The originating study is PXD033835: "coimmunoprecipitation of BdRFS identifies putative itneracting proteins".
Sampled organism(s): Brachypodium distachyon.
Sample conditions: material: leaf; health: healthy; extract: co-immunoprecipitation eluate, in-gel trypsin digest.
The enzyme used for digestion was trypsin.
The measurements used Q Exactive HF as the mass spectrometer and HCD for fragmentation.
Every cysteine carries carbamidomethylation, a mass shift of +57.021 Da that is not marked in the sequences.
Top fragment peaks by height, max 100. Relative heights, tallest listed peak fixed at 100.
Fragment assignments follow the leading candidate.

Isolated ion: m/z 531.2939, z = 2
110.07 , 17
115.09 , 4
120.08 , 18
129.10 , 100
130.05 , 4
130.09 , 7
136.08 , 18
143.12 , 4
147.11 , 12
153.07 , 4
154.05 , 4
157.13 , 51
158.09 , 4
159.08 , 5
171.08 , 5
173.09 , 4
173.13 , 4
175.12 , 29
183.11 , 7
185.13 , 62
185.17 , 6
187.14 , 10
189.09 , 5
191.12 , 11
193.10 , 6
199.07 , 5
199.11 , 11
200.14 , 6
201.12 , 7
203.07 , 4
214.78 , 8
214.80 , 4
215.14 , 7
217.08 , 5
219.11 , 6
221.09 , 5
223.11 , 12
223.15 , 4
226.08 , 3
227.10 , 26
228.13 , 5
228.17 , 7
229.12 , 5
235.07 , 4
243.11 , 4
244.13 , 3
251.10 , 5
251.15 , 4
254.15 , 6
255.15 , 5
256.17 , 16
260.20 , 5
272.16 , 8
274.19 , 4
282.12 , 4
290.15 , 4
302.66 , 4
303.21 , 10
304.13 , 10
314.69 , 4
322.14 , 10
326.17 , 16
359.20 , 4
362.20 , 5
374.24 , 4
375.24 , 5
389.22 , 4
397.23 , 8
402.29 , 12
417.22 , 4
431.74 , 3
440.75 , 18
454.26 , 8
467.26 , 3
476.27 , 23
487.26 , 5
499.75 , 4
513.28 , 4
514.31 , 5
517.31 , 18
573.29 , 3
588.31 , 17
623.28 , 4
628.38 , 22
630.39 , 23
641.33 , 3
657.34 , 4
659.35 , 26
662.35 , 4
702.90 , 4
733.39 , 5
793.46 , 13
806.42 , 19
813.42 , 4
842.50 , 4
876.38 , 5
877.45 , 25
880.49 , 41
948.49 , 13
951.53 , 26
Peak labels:
120.08 → imm F
157.13 → a2
158.09 → y1-NH3
175.12 → y1
185.13 → b2
228.17 → a3
255.15 → y2-NH3
256.17 → b3
290.15 → internal-AAF
359.20 → y3
487.26 → y4
588.31 → y5
659.35 → y6
806.42 → y7
877.45 → y8
948.49 → y9
Top hit: IAAFATQSPR - 99%
PTMs: none
Formula: C47H76N14O14
Theoretical neutral mass: 1060.5665 Da
Error: +6.3 ppm
Matched intensity: 29%
From protein: AT-hook motif nuclear-localized protein (LOC100832411, I1J3J0)
Protein's organism: Brachypodium distachyon
Observed mass: 1060.573 Da
Residues whose order the peaks leave open: S8-P9